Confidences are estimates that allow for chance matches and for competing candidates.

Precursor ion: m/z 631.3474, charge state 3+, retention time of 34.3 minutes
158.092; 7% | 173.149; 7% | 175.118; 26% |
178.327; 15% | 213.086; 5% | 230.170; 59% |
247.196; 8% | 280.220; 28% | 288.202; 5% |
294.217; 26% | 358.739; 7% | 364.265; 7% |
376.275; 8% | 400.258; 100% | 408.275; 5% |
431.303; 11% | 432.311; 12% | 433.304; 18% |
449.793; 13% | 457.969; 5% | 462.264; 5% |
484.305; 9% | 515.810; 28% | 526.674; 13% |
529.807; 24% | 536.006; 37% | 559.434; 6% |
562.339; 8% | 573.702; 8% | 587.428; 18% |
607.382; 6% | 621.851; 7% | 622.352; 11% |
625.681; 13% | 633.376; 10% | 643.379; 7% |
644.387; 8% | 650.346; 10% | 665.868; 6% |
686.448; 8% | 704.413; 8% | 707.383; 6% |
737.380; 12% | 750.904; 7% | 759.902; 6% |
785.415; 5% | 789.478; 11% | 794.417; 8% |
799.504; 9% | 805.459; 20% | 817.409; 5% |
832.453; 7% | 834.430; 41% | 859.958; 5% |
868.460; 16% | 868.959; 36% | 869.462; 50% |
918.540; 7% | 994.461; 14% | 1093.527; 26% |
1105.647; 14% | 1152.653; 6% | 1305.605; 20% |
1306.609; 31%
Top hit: (tmt)-K(tmt)PDVC(cam)PSSTSSLR
Estimated confidence: 0.99
Precursor mass error: -1.9 ppm
Matched intensity: 49%
Bond coverage: 9 of 12
Order not fixed by the main ion series: P2-D3, S8-T9
Fragment matches: y1-17 158.09, y1 175.12, internal-PD 213.09, tag ion 230.17, y2 288.20, b1^2 294.22, b3^2 400.26, b4^2 449.79, y4 462.26, b5^2 529.81, a1 559.43, b1 587.43, b7^2 621.85, y6 650.35, b9-17^2 707.38, y7 737.38, b11-17^2 794.42, b3 799.50, y8-17 817.41, y8 834.43, y9 994.46, y10 1093.53, y12 1305.61, y12 iso1 1306.61

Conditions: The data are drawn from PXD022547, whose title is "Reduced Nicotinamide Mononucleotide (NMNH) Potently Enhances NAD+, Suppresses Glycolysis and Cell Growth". Taxon: Homo sapiens. Conditions of this sample: material: cultured cells. Proteins were proteolysed with trypsin. Fragmentation by HCD; spectra measured on Orbitrap Fusion Lumos.